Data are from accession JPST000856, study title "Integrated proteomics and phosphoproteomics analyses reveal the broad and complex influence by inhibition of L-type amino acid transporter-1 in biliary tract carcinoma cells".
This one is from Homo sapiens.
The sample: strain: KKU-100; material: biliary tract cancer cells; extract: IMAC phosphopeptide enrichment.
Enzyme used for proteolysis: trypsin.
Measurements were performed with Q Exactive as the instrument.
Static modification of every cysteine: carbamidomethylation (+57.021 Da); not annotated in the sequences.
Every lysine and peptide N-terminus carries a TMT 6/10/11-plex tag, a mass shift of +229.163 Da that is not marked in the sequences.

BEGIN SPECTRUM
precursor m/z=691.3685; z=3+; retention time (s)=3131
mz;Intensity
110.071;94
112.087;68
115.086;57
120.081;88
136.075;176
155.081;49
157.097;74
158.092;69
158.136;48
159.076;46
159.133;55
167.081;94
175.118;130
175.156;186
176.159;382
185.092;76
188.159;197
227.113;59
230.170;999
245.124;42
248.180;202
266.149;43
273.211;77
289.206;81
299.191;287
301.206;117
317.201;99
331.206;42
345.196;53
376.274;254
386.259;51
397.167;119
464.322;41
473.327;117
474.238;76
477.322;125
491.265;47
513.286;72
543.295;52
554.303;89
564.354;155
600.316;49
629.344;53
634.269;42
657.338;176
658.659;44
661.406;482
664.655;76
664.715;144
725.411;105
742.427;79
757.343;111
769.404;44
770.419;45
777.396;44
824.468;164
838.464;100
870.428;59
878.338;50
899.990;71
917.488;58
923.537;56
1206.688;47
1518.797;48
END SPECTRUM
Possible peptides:
  S[Phospho]PESRPSVVYPSTK - 0.75
  SPES[Phospho]RPSVVYPSTK - 0.15
  SPESRPS[Phospho]VVYPSTK - 0.10
These differ only in where the modification sits.
Observed mass: 2071.084 Da
Annotated peaks, assuming the first:
112.087  imm(R-17)
136.075  imm(Y)
230.170  cleaved tag
331.206  y4(2+)
376.274  y1
397.167  b1
477.322  y2
564.354  y3
661.406  y4
725.411  y11(2+)
824.468  y5
838.464  y13(2+)
923.537  y6
1206.688  y9